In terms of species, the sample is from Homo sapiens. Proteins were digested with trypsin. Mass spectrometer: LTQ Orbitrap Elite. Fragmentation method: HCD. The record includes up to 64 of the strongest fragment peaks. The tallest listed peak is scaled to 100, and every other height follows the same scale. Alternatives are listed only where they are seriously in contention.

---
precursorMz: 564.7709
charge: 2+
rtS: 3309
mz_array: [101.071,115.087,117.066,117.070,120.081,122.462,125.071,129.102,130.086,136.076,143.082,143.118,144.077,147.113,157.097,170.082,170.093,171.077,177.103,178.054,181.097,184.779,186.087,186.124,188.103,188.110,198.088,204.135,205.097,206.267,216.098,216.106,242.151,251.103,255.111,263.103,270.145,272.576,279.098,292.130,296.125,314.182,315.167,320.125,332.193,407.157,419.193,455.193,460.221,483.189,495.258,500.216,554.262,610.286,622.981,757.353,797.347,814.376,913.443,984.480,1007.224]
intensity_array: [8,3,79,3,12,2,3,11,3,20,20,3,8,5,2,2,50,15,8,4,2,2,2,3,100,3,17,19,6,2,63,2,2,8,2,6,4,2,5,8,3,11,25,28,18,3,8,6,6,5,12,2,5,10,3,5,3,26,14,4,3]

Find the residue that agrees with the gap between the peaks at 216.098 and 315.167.
The two peaks differ by 99.069; this matches valine (V), residue mass 99.068.

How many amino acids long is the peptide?
Residue count: 10.

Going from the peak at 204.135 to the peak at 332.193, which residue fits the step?
gap=128.058; residue=glutamine (Q); residue mass=128.059

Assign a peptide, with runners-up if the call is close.
(+57.02)-SAVGFDYQGK (85%) or something else (15%)

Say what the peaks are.
| m/z | ion |
|---|---|
| 188.103 | a2 |
| 117.066 | a1 |
| 216.098 | b2 |
| 320.125 | internal GFD |
| 814.376 | y7 |
| 315.167 | b3 |
| 136.076 | immonium Y |
| 204.135 | y2 |
| 332.193 | y3 |
| 198.088 | b2-H2O |
| 913.443 | y8 |
| 120.081 | immonium F |
| 495.258 | y4 |
| 129.102 | y1-H2O |
| 314.182 | y3-H2O |
| 610.286 | y5 |
| 419.193 | internal VGFD |
| 177.103 | internal GF-CO |
| 251.103 | internal DY-CO |
| 292.130 | internal YQ |
| 101.071 | immonium Q |
| 205.097 | internal GF |
| 263.103 | internal FD |
| 147.113 | y1 |
| 757.353 | y6 |
| 483.189 | internal GFDY |
| 279.098 | internal DY |
| 984.480 | y9 |
| 797.347 | b7 |
| 130.086 | y1-NH3 |
| 186.124 | y2-H2O |
| 407.157 | internal DYQ |
| 186.087 | internal QG |
| 157.097 | internal VG |

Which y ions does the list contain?
y1, y2, y3, y4, y5, y6, y7, y8 and y9.

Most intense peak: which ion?
The signal at m/z 188.103 is annotated a2: the first 2 residues (SA), charge 1+, minus CO.

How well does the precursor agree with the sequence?
By calculation the m/z is 564.7696, which means an error of +2.2 ppm.